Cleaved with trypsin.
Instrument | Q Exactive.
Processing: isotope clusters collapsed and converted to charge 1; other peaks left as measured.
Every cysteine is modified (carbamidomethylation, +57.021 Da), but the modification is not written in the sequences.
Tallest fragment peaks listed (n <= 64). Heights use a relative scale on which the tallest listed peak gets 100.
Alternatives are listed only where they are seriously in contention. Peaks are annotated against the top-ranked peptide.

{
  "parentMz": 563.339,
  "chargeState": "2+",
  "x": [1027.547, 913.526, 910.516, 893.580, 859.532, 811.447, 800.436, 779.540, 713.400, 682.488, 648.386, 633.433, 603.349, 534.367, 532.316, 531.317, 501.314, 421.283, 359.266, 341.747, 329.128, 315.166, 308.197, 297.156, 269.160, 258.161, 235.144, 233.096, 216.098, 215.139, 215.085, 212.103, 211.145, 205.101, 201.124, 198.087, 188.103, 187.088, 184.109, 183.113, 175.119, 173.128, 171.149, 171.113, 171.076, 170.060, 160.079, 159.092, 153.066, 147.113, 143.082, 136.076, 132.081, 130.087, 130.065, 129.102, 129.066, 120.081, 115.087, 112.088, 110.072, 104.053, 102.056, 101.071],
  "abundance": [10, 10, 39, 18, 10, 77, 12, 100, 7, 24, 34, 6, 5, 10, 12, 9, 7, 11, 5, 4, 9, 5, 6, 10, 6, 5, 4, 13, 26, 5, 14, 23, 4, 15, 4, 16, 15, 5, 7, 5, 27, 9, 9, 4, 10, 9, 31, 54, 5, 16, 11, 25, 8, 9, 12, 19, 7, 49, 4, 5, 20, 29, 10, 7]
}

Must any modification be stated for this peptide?
Modifications to report: none.

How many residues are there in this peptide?
Residue count: 10.

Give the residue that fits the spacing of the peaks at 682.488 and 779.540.
Taking the difference yields 97.052, in agreement with proline (P), residue mass 97.053.

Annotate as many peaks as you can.
104.053,Imm-M
129.102,y1-H2O
130.087,y1-NH3
147.113,y1
205.101,a2
215.085,b2-H2O
233.096,b2
308.197,int. PPL
329.128,b3-H2O
341.747,y6++
359.266,y3
421.283,int. PPLI
534.367,int. PPLIL
633.433,int. PPLILV
682.488,y6
779.540,y7
893.580,y8

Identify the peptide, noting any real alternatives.
MTNPPLILVK, 99%

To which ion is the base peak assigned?
You are looking at y7 at m/z 779.540, which corresponds to the last 7 residues (PPLILVK), charge 1+.